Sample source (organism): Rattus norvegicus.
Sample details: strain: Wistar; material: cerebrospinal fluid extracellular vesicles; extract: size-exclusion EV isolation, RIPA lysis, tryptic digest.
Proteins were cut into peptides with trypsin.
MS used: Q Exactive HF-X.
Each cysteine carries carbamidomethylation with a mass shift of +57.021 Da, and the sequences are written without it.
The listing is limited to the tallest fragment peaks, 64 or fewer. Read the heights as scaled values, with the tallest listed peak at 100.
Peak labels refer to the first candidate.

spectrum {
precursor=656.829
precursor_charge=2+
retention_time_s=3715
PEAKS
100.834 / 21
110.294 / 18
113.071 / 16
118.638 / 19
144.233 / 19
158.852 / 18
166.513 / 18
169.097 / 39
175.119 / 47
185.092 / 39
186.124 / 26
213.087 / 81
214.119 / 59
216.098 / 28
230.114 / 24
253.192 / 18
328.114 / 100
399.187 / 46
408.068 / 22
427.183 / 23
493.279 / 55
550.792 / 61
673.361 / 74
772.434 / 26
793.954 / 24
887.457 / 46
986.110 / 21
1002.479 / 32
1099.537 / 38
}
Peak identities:
175.12 → y1 +R
673.36 → y7
772.43 → y8 +V
887.46 → y9 +D
1002.48 → y10 +D
1099.54 → y11 +P
214.12 → b2 +VN
186.12 → a2
328.11 → internal-PDD
427.18 → internal-PDDV
Peptide candidates:
#1 VNPDDVGGE[Methyl]ALGR [more likely than not, 80%]
Precursor neutral mass: 1311.643 Da